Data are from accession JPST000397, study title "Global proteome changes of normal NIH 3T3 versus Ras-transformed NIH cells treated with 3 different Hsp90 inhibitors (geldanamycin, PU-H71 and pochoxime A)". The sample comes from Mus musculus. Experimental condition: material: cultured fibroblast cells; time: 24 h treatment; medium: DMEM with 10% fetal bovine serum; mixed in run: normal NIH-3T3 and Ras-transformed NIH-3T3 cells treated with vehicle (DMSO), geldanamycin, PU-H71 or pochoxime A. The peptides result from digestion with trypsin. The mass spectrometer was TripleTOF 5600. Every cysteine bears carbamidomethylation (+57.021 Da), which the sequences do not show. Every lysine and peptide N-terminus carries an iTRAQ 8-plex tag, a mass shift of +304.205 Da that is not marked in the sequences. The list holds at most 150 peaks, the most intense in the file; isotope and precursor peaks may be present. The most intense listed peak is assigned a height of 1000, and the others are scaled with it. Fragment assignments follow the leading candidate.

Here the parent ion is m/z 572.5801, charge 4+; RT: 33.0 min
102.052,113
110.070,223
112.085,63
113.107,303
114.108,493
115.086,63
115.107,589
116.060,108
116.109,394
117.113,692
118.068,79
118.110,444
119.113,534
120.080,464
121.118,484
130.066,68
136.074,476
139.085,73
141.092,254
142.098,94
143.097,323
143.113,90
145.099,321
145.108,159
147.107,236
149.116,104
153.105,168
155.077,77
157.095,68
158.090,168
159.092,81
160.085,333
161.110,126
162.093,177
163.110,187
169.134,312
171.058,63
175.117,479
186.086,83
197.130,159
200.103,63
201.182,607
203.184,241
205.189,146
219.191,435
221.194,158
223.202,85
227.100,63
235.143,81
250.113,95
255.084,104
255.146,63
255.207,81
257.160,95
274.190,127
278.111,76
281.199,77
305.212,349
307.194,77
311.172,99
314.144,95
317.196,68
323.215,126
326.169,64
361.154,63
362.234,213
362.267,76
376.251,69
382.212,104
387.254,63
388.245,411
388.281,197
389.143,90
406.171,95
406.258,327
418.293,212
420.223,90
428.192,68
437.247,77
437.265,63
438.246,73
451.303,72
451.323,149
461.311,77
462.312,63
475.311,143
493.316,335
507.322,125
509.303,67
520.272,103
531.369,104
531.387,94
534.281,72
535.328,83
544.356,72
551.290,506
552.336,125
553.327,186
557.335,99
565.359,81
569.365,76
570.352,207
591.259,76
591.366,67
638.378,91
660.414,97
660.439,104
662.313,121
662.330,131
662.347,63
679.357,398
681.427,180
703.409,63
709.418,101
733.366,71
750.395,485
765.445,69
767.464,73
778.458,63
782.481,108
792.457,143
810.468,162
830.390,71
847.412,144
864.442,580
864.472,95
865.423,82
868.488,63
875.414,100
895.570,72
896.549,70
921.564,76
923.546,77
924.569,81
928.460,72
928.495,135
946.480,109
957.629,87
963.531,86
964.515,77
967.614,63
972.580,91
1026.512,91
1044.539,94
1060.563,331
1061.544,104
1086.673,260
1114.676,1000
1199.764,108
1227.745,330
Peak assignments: y(1) +R at 175.12, y(2) +V at 274.19, y(3) +Y at 437.25, y(4) +N at 551.29, y(5) +Q at 679.36, y(6) +A at 750.40, y(7) +N at 864.44, y(9) +PV at 1060.56, b(1) +T at 406.26, b(2) +F at 553.33, b(3)^2 +K at 493.32, b(4) +E at 1114.68, b(5) +L at 1227.75, y(1)-NH3 at 158.09, y(2)-NH3 at 257.16, y(3)-NH3 at 420.22, y(5)-NH3 at 662.33, y(6)-NH3 at 733.37, y(7)-NH3 at 847.41, y(8)-NH3 at 946.48, b(2)-H2O at 535.33, b(3)-H2O at 967.61, a(3) at 957.63, a(4) at 1086.67, a(5) at 1199.76, internal PVN at 311.17, internal NAQ at 314.14, internal QNY at 406.17, internal FKE at 709.42, imm Y at 136.07, whole tag at 305.21, reporter at 113.11, reporter at 114.11, reporter at 115.11, reporter at 116.11, reporter at 117.11, reporter at 118.11, reporter at 119.11, reporter at 121.12
Hits:
* TFKELPVNAQNYVR, 99%
PTMs: only the fixed ones
Calculated monoisotopic mass: 2286.2946 Da
Error: -1.4 ppm
Intensity explained: 46%
Bond coverage: 12 of 13
Protein: Adenylosuccinate synthetase isozyme 2 (Adss2, P46664)
Residues: 417-430
Precursor neutral mass: 2286.291 Da
Order not fixed by the main ion series: P6-V7